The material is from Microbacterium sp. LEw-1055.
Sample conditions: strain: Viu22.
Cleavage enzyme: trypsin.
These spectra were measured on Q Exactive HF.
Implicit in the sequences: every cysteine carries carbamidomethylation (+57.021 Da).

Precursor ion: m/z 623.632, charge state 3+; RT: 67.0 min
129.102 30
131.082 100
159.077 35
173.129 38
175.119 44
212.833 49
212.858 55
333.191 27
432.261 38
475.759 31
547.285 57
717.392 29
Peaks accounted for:
m/z 175.119: y1
m/z 333.191: y3
m/z 432.261: y4
m/z 547.285: y5
m/z 717.392: y7
m/z 159.077: b2
m/z 131.082: a2
ID: SAGFKDALSDCGLDVSAR (probable, 90%)
Matched intensity: 62%